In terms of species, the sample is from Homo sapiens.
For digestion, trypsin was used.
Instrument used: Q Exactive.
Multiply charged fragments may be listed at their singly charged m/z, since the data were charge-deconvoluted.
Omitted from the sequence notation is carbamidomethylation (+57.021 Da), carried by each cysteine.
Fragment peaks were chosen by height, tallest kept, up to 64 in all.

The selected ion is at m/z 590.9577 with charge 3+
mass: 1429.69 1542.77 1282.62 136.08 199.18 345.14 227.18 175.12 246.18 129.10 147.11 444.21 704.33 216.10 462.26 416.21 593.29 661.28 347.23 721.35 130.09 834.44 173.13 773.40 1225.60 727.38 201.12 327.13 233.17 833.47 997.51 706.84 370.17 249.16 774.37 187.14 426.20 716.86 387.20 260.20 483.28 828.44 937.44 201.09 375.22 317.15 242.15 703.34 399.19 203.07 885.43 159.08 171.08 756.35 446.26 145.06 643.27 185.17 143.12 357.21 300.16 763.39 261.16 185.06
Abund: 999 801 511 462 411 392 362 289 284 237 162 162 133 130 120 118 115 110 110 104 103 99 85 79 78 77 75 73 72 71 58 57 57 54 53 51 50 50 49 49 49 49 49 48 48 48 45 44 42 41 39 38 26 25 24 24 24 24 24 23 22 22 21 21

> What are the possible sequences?
DDSKNTLYLQMN(+0.98)SLK, very high, 98%

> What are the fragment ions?
- 147.11: y1
- 260.20: y2
- 347.23: y3
- 462.26: y4
- 593.29: y5
- 721.35: y6
- 834.44: y7
- 997.51: y8
- 727.38: y12^2
- 661.28: b6
- 774.37: b7
- 937.44: b8
- 756.35: b13^2
- 129.10: y1-H2O
- 130.09: y1-NH3
- 703.34: y6-H2O
- 704.33: y6-NH3
- 643.27: b6-H2O
- 203.07: a2
- 136.08: Y immonium

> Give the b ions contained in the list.
b6, b7, b8 and b13.

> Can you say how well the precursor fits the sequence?
The calculated value is m/z 590.9575, and the resulting error is +0.4 ppm.

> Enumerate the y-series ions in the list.
y1, y2, y3, y4, y5, y6, y7, y8 and y12.